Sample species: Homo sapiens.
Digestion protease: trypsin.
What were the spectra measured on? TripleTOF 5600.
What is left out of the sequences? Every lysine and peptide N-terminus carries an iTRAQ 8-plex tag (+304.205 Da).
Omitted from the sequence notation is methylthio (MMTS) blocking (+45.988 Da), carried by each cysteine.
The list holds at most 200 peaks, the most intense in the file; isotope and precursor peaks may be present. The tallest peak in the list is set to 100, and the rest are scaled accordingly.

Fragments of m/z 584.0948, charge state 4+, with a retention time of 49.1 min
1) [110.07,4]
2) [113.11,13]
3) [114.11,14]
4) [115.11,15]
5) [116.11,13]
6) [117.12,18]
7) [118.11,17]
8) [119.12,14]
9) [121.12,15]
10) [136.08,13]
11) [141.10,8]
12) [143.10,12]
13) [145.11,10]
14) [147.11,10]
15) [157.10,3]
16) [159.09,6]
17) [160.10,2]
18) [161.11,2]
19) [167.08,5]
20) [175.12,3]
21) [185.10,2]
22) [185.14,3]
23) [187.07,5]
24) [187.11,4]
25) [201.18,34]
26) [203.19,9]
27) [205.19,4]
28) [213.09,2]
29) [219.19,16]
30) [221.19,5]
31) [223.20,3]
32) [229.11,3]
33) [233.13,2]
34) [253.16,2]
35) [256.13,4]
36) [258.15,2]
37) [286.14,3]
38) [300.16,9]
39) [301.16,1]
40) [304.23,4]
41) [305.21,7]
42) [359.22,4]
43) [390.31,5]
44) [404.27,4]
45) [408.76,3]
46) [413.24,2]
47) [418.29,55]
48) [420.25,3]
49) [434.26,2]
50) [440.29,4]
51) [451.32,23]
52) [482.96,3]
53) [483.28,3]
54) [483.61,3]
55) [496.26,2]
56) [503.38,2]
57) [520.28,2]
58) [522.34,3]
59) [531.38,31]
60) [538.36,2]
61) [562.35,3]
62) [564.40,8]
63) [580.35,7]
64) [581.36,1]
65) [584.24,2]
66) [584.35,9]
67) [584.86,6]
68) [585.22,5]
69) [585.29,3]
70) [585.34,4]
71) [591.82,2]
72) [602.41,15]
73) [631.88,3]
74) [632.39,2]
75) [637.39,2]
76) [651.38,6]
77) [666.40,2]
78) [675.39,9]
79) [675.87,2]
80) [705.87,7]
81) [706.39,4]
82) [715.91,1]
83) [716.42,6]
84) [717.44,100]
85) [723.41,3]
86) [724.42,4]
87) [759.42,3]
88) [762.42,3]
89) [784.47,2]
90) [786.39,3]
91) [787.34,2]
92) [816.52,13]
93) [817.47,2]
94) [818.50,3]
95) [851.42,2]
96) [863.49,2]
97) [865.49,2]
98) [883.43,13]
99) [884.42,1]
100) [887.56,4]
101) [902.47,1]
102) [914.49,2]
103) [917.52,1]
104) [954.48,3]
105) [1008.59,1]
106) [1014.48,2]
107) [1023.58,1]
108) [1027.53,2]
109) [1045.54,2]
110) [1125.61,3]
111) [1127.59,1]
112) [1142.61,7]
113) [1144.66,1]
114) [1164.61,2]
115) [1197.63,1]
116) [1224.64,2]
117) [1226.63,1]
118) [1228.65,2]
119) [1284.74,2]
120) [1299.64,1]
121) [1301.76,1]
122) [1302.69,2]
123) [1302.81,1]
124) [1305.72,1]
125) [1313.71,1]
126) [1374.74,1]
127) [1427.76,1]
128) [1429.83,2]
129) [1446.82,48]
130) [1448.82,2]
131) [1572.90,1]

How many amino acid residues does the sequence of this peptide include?
It contains 16 residues.

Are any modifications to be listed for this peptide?
The answer is no.

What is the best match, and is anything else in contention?
LIADVAPSAIRENDIK
Chance of being right: 0.99
Other contenders: -

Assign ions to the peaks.
b4 = 717.44; b1 = 418.29; y10 = 1446.82; b2 = 531.38; y1 = 451.32; reporter = 117.12; reporter = 118.11; b3 = 602.41; reporter = 115.11; reporter = 114.11; reporter = 119.12; reporter = 116.11; b5 = 816.52; reporter = 113.11; y9^2+ = 675.39; internal-IAD = 300.16; y2 = 564.40; tag ion = 305.21; a1 = 390.31; b6 = 887.56; internal-APS = 256.13; y11^2+ = 759.42; y8^2+ = 631.88; a2 = 503.38

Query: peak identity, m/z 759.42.
The ion y11^2+ accounts for m/z 759.42: the last 11 residues (APSAIRENDIK), charge 2+.

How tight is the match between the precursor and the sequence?
Using the theoretical m/z of 584.0967, one obtains an error of -3.2 ppm.